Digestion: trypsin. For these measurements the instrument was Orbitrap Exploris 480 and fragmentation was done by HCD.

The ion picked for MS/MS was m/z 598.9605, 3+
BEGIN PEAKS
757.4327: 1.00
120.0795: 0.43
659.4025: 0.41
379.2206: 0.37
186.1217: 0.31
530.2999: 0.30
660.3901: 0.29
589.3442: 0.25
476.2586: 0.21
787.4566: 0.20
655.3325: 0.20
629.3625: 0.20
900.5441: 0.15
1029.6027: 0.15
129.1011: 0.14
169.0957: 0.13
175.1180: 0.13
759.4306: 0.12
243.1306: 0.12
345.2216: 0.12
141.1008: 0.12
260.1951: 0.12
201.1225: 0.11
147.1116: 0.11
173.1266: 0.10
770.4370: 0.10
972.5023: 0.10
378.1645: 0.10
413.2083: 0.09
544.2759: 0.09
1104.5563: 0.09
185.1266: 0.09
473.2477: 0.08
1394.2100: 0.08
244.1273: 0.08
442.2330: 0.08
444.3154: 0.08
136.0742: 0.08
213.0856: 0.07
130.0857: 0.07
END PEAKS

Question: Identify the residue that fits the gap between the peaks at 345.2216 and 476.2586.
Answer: Gap of 131.0370 observed, consistent with residue mass 131.0405 for methionine (M).

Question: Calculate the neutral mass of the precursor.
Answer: The expression (m/z − 1.00728) × 3 evaluates to 1793.860 Da.

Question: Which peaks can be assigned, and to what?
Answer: 120.0795 = immonium F | 141.1008 = internal PA-CO | 169.0957 = internal PA | 175.1180 = y1 | 185.1266 = internal IA | 213.0856 = b2-H2O | 345.2216 = y3 | 378.1645 = b3 | 379.2206 = y7++ | 476.2586 = y4 | 544.2759 = b5-H2O | 589.3442 = y5 | 660.3901 = y6 | 757.4327 = y7 | 1104.5563 = y10

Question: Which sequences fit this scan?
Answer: ETFIAESEMPALMGLR, 0.90
Likely also present: NVQALEIELQSQLALK (3+, m/z 599.67): 147.1116 = y1 | 260.1951 = y2 | 413.2083 = b4 | 444.3154 = y4 | 655.3325 = b6 | 659.4025 = y6 | 787.4566 = y7 | 900.5441 = y8